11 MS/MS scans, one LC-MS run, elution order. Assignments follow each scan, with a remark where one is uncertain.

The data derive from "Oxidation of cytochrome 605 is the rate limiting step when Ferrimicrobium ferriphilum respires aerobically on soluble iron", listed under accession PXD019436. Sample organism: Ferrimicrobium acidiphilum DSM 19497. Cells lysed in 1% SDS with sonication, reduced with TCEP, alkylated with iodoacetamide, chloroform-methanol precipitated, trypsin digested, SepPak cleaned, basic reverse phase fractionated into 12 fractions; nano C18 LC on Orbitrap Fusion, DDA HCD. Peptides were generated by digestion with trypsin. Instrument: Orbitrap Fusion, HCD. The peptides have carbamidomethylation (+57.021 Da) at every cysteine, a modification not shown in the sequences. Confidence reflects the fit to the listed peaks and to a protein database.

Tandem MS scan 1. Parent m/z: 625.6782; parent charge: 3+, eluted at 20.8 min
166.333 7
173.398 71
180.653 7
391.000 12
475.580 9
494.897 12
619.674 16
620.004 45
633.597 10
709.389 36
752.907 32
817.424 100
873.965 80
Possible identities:
- KLESPAQPLRQ[+0.9840]VGAHSR [about even, 50%]
- KLESPAQ[+0.9840]PLRQVGAHSR [less likely, 30%]
- something unlisted [less likely, 20%]
Assigned peaks for the leading candidate:
709.39 y13++
752.91 y14++
817.42 y15++
873.97 y16++
619.67 parent-H2O+++
620.00 parent-NH3+++

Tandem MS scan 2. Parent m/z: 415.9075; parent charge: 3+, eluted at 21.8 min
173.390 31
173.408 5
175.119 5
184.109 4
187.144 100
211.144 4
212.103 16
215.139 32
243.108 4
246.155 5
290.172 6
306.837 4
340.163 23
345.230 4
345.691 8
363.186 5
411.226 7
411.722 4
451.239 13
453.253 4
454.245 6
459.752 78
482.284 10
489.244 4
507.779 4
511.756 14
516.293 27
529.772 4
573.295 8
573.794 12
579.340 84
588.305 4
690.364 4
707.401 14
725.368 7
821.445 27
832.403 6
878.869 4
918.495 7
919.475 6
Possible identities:
- TILPNQPHVAR [almost certain, 99%]
Elemental formula: C55H92N18O15; Calculated monoisotopic mass: 1244.6990 Da; Error: +1.4 ppm; Stretches of unproven order: T1-I2
Assigned peaks:
175.12 y1
246.16 y2
345.23 y3
482.28 y4
579.34 y5
290.17 y5++
707.40 y6
821.45 y7
411.23 y7++
918.50 y8
459.75 y8++
306.84 y8+++
516.29 y9++
215.14 b2
690.36 y6-NH3
345.69 y6-NH3++
451.24 y8-NH3++
507.78 y9-NH3++
187.14 a2
184.11 int. PN-CO
211.14 int. LP
212.10 int. PN
243.11 int. NQ
340.16 int. PNQ

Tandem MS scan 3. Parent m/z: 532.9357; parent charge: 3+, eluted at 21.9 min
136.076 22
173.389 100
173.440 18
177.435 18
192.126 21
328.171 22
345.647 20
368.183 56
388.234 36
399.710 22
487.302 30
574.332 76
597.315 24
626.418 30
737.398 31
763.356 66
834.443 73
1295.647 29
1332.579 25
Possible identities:
- LHHDPYPYSVAAAR [highly likely, 90%]
Elemental formula: C73H105N21O20; Calculated monoisotopic mass: 1595.7845 Da; Error: +0.5 ppm; Stretches of unproven order: L1-Y6, A11-R14
Assigned peaks:
388.23 y4
487.30 y5
574.33 y6
737.40 y7
834.44 y8
763.36 b6
136.08 immonium Y

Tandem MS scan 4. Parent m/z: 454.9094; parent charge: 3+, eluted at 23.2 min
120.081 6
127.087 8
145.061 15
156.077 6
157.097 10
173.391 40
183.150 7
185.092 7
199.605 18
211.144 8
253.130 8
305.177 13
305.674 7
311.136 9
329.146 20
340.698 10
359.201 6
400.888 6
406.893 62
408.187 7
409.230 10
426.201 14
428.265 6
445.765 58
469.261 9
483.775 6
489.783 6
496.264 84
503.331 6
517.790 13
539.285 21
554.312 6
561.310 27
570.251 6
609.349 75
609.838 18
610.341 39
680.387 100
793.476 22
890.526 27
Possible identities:
- SGPSGSPLALSRPH [almost certain, 99%]
Elemental formula: C58H95N19O19; Calculated monoisotopic mass: 1361.7052 Da; Error: +0.9 ppm; Stretches of unproven order: S1-G2, G5-S6
Assigned peaks:
156.08 y1
253.13 y2
409.23 y3
496.26 y4
609.35 y5
305.18 y5++
680.39 y6
340.70 y6++
793.48 y7
890.53 y8
445.77 y8++
517.79 y10++
561.31 y11++
609.84 y12++
406.89 y12+++
145.06 b2
329.15 b4
570.25 b7
311.14 b4-H2O
157.10 int. PS-CO
183.15 int. PL-CO
185.09 int. PS
211.14 int. PL
426.20 int. PSGSP
428.27 int. ALSR
539.29 int. PSGSPL

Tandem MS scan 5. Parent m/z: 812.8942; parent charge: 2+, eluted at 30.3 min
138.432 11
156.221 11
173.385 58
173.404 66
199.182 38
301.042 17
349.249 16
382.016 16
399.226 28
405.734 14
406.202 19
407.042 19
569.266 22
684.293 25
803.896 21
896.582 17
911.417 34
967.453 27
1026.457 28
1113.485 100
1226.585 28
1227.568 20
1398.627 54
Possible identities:
- LIDGISDVQN[+0.9840]YSSGR [highly likely, 95%]
Elemental formula: C68H109N19O27; Calculated monoisotopic mass: 1623.7740 Da; Error: -0.1 ppm; Stretches of unproven order: D3-G4, V8-Q9, S12-R15
Assigned peaks:
406.20 y4
569.27 y5
684.29 y6
911.42 y8
1026.46 y9
1113.49 y10
1226.59 y11
1398.63 y13
399.23 b4
199.18 a2
803.90 parent-H2O++

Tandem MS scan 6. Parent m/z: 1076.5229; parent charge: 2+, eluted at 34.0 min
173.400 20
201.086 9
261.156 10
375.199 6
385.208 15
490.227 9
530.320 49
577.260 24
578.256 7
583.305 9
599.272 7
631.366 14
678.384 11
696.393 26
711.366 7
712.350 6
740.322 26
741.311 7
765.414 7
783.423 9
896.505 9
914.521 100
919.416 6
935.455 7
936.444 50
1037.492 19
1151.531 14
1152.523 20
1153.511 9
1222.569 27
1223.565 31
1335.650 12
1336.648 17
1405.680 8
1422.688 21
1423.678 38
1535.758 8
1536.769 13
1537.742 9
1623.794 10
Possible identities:
- AELNTSLSLAN[+0.9840]TPVYSN[+0.9840]NNK [about even, 60%]
- AELN[+0.9840]TSLSLANTPVYSN[+0.9840]NNK [less likely, 20%]
- something unlisted [less likely, 20%]
Assigned peaks for the leading candidate:
261.16 y2
375.20 y3
490.23 y4
577.26 y5
740.32 y6
936.44 y8
1037.49 y9
1152.52 y10
1223.57 y11
1336.65 y12
1423.68 y13
712.35 y13++
1536.77 y14
1623.79 y15
201.09 b2
919.42 y8-NH3
1405.68 y13-H2O
599.27 b6-NH3
711.37 b7-H2O

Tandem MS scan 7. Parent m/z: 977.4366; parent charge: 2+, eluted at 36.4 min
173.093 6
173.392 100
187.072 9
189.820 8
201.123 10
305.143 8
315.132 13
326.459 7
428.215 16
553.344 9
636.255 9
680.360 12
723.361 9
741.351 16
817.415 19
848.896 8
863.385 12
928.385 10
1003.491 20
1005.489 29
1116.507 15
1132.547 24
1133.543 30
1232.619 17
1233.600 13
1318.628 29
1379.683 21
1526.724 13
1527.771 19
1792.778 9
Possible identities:
- VEEDYWEWHAFDTVK [almost certain, 99%]
Elemental formula: C92H120N20O28; Calculated monoisotopic mass: 1952.8581 Da; Error: +0.3 ppm; Stretches of unproven order: V1-E2, E3-D4, A10-K15
Assigned peaks:
680.36 y6
817.42 y7
1003.49 y8
1132.55 y9
1318.63 y10
741.35 y11++
863.39 y13++
636.26 b5
201.12 a2
1133.54 y9 iso1

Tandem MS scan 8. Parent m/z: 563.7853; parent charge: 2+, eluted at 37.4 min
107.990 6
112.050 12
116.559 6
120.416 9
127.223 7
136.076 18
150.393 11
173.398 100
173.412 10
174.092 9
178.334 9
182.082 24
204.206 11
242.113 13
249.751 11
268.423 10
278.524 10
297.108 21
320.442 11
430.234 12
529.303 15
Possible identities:
- STALGVLSTDY [highly likely, 90%]
Elemental formula: C49H79N11O19; Calculated monoisotopic mass: 1125.5554 Da; Error: +0.6 ppm; Stretches of unproven order: S1-G5, L7-T9
Assigned peaks:
182.08 y1
297.11 y2
430.23 b5
529.30 b6
242.11 b3-H2O
136.08 immonium Y

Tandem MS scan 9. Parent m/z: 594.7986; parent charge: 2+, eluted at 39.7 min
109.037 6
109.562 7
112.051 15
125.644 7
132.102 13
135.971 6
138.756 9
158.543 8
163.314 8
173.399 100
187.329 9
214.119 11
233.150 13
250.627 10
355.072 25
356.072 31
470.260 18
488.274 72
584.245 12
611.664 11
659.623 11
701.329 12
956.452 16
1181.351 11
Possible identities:
- GGVSWDVPSATL [highly likely, 90%]
Elemental formula: C53H81N13O18; Calculated monoisotopic mass: 1187.5823 Da; Error: +0.3 ppm; Stretches of unproven order: G1-V3, S4-V7, P8-A10
Assigned peaks:
132.10 y1
233.15 y2
488.27 y5
214.12 b3
701.33 b7
956.45 b10
470.26 y5-H2O
584.25 b6-H2O

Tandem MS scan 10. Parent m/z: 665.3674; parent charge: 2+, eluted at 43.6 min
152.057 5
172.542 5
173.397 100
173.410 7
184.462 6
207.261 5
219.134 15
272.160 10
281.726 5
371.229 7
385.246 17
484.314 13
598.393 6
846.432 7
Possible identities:
- SALIVVGDDQLSL [highly likely, 90%]
Elemental formula: C58H100N14O21; Calculated monoisotopic mass: 1328.7187 Da; Error: +1.1 ppm; Stretches of unproven order: S1-L3, V6-L11, S12-L13
Assigned peaks:
219.13 y2
272.16 b3
385.25 b4
484.31 b5

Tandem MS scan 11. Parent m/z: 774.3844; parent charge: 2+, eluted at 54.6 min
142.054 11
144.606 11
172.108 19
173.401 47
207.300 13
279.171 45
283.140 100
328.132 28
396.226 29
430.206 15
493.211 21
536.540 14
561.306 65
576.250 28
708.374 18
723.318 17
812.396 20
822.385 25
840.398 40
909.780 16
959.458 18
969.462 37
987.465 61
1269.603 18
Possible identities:
- FPM[+15.9949]TFTVFPGQLF [highly likely, 85%]
- something unlisted [less likely, 15%]
Elemental formula: C77H106N14O18S; Calculated monoisotopic mass: 1546.7530 Da; Error: +0.8 ppm; Stretches of unproven order: F1-T4, F5-V7, P9-Q11, L12-F13
Assigned peaks:
279.17 y2
561.31 y5
708.37 y6
493.21 b4
840.40 b7
987.47 b8
1269.60 b11
723.32 b6-H2O
822.39 b7-H2O
969.46 b8-H2O
283.14 int. PGQ
396.23 int. PGQL